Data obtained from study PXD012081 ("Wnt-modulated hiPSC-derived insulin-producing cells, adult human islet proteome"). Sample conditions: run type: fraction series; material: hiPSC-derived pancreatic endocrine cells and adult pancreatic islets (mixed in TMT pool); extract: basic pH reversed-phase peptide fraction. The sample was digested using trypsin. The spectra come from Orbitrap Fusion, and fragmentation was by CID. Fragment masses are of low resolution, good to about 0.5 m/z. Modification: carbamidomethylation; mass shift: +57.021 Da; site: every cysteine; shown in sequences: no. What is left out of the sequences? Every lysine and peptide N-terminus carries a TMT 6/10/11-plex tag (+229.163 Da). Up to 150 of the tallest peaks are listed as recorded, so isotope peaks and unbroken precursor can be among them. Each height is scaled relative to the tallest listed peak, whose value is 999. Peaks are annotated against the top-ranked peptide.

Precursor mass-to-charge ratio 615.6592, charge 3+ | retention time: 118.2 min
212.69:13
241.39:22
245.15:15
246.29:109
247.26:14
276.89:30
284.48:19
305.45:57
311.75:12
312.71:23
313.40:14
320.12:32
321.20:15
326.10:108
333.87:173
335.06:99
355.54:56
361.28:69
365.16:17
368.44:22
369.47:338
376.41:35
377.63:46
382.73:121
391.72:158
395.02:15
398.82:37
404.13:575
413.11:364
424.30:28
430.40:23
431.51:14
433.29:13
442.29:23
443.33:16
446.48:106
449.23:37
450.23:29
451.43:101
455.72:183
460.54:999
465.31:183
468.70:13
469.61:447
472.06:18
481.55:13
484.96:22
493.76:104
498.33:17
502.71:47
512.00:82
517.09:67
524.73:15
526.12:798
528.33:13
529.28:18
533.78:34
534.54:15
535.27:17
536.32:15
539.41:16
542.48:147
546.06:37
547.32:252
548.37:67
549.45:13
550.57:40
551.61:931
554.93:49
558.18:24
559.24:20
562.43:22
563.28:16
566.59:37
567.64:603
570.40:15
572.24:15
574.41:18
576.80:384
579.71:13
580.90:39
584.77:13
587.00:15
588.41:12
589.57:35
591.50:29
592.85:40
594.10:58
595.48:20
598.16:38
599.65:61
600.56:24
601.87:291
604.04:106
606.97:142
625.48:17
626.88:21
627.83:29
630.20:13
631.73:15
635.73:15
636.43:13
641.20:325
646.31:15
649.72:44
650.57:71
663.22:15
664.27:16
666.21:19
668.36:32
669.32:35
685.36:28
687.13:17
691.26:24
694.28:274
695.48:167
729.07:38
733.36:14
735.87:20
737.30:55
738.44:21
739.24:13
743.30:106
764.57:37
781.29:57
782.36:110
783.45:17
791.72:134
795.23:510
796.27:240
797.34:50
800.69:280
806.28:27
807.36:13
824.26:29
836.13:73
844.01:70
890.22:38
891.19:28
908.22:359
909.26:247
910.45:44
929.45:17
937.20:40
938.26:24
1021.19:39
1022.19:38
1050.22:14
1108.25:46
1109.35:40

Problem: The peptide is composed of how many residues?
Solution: Number of residues: 16.

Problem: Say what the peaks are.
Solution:
y2	246.29
b6²⁺	333.87
b7²⁺	369.47
b8²⁺	413.11
b2	424.30
b9²⁺	469.61
b10²⁺	526.12
y4	547.32
y4 isotope	548.37
b11²⁺	576.80
y5	694.28
b7	737.30
b7 isotope	738.44
b13²⁺	743.30
y6	795.23
y6 isotope	796.27
b14²⁺	800.69
b8	824.26
y7	908.22
y7 isotope	909.26

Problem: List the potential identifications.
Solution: GHGAGGASILTFWDAR (confidence 0.99)

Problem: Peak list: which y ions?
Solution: y2, y4, y5, y6 and y7.

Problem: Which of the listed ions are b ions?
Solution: b2, b6, b7, b8, b9, b10, b11, b13 and b14.